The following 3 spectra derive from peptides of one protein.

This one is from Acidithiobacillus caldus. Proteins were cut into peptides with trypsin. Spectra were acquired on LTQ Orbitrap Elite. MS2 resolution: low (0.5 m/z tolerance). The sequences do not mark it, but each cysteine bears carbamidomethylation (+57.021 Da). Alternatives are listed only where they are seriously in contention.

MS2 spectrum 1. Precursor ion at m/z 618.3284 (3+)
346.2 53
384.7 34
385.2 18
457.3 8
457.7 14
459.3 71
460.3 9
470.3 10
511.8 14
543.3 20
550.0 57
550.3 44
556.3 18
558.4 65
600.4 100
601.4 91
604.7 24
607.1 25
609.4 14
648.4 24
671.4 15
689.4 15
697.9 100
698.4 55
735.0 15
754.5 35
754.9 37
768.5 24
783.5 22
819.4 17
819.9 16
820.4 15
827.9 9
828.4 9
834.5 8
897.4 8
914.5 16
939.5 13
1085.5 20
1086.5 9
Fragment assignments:
346.2  y3 +GNR
459.3  y4 +I
558.4  y5 +V
671.4  y6 +L
768.5  y7 +P
384.7  y7^2
939.5  y9 +GN
470.3  y9^2
735.0  y14^2
385.2  b4
556.3  b6 +GN
783.5  b8 +NL
914.5  b9 +M
457.7  b9^2
1085.5  b11 +GN
543.3  b11^2
648.4  b13^2 +PL
697.9  b14^2 +V
754.5  b15^2 +I
897.4  b9-17
460.3  y4 iso1
1086.5  b11 iso1
Candidate: TSPVGNNLMGNPLVIGNR (99%)

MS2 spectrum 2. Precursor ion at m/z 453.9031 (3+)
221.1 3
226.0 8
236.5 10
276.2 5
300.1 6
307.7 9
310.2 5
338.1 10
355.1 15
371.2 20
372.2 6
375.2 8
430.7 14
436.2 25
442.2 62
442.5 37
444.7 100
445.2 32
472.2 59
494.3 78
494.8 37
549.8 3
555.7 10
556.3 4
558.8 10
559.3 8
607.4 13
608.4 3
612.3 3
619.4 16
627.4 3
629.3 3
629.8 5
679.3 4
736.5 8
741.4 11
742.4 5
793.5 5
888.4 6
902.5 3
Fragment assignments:
375.2  y3 +EAR
472.2  y4 +P
236.5  y4^2
619.4  y5 +F
310.2  y5^2
221.1  b4^2
627.4  b5 +W
741.4  b6 +N
371.2  b6^2
888.4  b7 +F
444.7  b7^2
902.5  y7-17
742.4  b6 iso1
Candidate: RGVQWNFPEAR (99%)

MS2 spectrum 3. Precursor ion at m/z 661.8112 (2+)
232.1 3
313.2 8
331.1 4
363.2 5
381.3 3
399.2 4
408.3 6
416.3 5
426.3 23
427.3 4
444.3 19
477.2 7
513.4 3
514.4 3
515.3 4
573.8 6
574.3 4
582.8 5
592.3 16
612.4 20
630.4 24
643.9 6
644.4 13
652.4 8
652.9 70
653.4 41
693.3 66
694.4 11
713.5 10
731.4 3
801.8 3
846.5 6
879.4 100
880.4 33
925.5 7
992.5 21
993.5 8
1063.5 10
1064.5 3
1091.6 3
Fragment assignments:
363.2  y3 +MGR
477.2  y4 +N
592.3  y5 +D
693.3  y6 +T
879.4  y7 +W
992.5  y8 +L
1063.5  y9 +A
582.8  y10^2 +T
331.1  b4
444.3  b5 +L
630.4  b6 +W
731.4  b7 +T
846.5  b8 +D
1091.6  b10 +NM
574.3  y5-18
573.8  y10-18^2
313.2  b4-18
426.3  b5-18
612.4  b6-18
713.5  b7-18
416.3  a5
652.9  parent-18^2
427.3  b5-18 iso1
694.4  y6 iso1
880.4  y7 iso1
993.5  y8 iso1
1064.5  y9 iso1
Candidate: TGTALWTDNMGR (99%)

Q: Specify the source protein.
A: TetH (tetH, A4ZV25).

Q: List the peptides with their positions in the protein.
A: RGVQWNFPEAR (102-112), TSPVGNNLMGNPLVIGNR (176-193), TGTALWTDNMGR (375-386).

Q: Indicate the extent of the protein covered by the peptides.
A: Covered: 41 of 517 residues = 8%.